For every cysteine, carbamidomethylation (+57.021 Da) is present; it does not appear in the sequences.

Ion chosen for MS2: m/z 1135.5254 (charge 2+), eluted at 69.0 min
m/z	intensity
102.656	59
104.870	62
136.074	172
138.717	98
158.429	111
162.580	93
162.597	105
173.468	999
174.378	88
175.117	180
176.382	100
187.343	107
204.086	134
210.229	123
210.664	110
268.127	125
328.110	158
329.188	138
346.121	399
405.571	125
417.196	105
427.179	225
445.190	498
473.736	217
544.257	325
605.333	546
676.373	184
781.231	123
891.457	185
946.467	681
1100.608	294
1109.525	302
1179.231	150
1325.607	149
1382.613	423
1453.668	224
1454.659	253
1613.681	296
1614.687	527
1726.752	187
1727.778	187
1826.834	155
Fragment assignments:
y1: 175.117
y5: 605.333
y6: 676.373
y8: 891.457
y10: 1109.525
y12: 1325.607
y13: 1382.613
y14: 1453.668
y15: 1613.681
y16: 1726.752
b3: 346.121
b4: 445.190
b5: 544.257
b3-H2O: 328.110
b4-H2O: 427.179
a4: 417.196
imm Y: 136.074
y15 isotope: 1614.687
Candidate peptides:
1. ESEVVLCAGSESMSQAPYAVR, very high
Theoretical neutral mass: 2269.0355 Da
Mass error: +0.3 ppm
Matched intensity: 52%
Bond coverage: 12 of 20
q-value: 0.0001
Precursor neutral mass: 2269.036 Da
Order taken from the database: E1-E3, S10-E11, S12-M13, S14-Q15, P17-V20

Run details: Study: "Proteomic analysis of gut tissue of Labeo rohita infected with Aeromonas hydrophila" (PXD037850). Sample source (organism): Labeo rohita. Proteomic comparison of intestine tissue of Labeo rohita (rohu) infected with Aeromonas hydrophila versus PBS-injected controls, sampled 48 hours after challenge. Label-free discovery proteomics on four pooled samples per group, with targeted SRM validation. Conditions of this sample: material: intestine tissue; treatment: vehicle (PBS injection); time: 48 hours post infection. Protease for the digest: trypsin. Fragmentation was carried out by HCD, with Orbitrap Fusion as the instrument.